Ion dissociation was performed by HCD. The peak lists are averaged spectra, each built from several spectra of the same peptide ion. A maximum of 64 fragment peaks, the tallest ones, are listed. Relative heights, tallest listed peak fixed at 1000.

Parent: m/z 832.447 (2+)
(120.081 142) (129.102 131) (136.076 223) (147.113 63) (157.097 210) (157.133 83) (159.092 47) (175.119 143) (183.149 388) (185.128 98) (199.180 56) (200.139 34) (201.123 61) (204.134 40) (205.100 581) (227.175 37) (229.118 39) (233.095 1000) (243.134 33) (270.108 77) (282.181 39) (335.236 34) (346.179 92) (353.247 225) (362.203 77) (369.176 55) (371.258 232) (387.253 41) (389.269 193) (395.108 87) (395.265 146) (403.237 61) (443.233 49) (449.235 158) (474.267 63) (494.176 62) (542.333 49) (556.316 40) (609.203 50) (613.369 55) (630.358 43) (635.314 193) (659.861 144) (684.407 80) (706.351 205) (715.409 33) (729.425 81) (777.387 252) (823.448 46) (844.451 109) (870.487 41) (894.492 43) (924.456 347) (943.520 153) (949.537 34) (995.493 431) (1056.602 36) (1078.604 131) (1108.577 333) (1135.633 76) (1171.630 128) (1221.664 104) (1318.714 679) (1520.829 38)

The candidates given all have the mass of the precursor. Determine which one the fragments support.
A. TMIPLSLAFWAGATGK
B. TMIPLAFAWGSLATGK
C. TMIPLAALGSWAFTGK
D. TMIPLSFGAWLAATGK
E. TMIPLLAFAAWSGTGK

Candidate E, TMIPLLAFAAWSGTGK.

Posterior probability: 99%
Marked peaks: 147.113 y1, 204.134 y2, 362.203 y4, 449.235 y5, 635.314 y6, 706.351 y7, 777.387 y8, 924.456 y9, 995.493 y10, 1108.577 y11, 1221.664 y12, 1318.714 y13, 659.861 y13^2, 233.095 b2, 346.179 b3, 443.233 b4, 556.316 b5, 129.102 y1-H2O, 205.100 a2, 823.448 prec-H2O^2, 157.133 int. LA-CO, 185.128 int. LA, 199.180 int. LL-CO, 227.175 int. LL, 395.265 int. PLLA, 403.237 int. LAFA, 542.333 int. PLLAF, 613.369 int. PLLAFA, 120.081 immonium F, 159.092 immonium W